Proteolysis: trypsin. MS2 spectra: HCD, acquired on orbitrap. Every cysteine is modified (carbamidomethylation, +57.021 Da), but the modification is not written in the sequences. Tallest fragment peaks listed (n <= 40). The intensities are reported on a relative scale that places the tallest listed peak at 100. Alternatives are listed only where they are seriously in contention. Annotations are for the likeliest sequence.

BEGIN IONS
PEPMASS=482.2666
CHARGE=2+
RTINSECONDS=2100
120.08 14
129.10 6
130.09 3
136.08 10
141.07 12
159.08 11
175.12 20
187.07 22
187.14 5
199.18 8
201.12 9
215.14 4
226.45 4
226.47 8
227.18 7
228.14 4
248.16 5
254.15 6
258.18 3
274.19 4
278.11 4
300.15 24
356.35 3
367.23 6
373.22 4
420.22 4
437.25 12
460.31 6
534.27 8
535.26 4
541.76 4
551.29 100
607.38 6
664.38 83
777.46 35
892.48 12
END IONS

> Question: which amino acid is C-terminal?
Arginine (R).

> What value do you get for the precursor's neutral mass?
Taking the proton mass 1.00728 off the m/z and then multiplying by 2 gives 962.519 Da.

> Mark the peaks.
175.12 [y1 +R], 274.19 [y2 +V], 437.25 [y3 +Y], 551.29 [y4 +N], 664.38 [y5 +L], 777.46 [y6 +L], 892.48 [y7 +D], 187.07 [b2 +AD], 300.15 [b3 +L], 420.22 [y3-NH3], 534.27 [y4-NH3], 159.08 [a2], 199.18 [internal LL-CO], 227.18 [internal LL], 278.11 [internal NY], 136.08 [immonium Y]

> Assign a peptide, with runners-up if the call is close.
ADLLNYVR (confident, 99%)

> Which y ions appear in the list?
y1, y2, y3, y4, y5, y6 and y7.